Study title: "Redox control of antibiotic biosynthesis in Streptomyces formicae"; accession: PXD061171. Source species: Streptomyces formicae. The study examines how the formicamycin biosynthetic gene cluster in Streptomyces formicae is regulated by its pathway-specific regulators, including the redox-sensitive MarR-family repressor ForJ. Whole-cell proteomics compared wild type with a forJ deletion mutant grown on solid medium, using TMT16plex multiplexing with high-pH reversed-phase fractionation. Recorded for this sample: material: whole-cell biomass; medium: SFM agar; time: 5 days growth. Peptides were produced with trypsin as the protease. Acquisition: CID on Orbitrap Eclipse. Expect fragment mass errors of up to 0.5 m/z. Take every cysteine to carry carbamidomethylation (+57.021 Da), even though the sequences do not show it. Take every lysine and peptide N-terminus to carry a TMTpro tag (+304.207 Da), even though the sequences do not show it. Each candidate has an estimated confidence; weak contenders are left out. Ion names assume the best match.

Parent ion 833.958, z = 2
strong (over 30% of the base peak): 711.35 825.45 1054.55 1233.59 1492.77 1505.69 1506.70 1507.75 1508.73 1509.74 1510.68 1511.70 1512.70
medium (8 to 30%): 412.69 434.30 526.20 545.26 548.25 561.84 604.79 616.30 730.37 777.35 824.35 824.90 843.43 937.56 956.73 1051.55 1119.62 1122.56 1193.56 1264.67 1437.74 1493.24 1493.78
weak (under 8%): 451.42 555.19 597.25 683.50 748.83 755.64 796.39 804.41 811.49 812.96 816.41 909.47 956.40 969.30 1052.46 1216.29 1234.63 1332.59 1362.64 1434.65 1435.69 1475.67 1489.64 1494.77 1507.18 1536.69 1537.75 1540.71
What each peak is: 545.26 -> y5 | 616.30 -> y6 +A | 730.37 -> y7 +N | 843.43 -> y8 +L | 956.73 -> y9 +L | 1119.62 -> y10 +Y | 1233.59 -> y11 +N | 434.30 -> b1 +E | 548.25 -> b2 +N | 711.35 -> b3 +Y | 824.35 -> b4 +L | 937.56 -> b5 +L | 1051.55 -> b6 +N | 1122.56 -> b7 +A | 1193.56 -> b8 +A | 1264.67 -> b9 +A | 1492.77 -> b11 +LD | 1475.67 -> b11-NH3 | 683.50 -> a3 | 796.39 -> a4 | 909.47 -> a5 | 824.90 -> parent-H2O²⁺ | 1052.46 -> b6+i | 1234.63 -> y11+i
Best hit: ENYLLNAAALDR
Match confidence: almost certain
PTMs: only the fixed ones | Molecular formula: C67[13C]7H120N18[15N]2O23 | Intensity explained: 38% | Backbone bonds with an ion: 10 of 11 | Protein match: Iron(III) dicitrate transport system, periplasmic iron-binding protein FecB (KY5_2361c, A0A291Q6N9) | Position in protein: 191-202 | Neutral mass: 1665.901 Da | Residues the ladder does not order: L10-D11